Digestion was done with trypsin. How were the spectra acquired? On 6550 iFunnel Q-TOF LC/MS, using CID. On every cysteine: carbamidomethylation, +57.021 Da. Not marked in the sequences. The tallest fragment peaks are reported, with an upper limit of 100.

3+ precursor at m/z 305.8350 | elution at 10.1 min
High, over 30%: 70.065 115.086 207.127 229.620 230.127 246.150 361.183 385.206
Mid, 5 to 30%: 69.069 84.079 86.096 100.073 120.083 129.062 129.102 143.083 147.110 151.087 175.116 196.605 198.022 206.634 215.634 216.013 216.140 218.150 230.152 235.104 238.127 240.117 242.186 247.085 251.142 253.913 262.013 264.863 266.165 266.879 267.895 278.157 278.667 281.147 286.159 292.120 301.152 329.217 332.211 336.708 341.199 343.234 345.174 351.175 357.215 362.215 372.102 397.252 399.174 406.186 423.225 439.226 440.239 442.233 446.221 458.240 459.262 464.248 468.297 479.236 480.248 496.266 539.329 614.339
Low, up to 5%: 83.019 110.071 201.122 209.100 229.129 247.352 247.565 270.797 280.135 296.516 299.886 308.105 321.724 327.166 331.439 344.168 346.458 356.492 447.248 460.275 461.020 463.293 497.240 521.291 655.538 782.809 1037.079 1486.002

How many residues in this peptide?
Length: 8 residues.

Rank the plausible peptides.
1. TKDIPDAR: 95%

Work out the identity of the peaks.
229.62 [y4^2]; 361.18 [y3]; 246.15 [y2]; 70.07 [immonium P]; 230.15 [b2]; 458.24 [y4]; 175.12 [y1]; 278.16 [b5^2]; 345.17 [b3]; 86.10 [immonium L/I]; 440.24 [b4-18]; 84.08 [immonium K-17]; 286.16 [y5^2]; 327.17 [b3-18]; 229.13 [y2-17]

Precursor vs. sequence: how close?
Against the calculated m/z of 305.8347, the error is +1.1 ppm.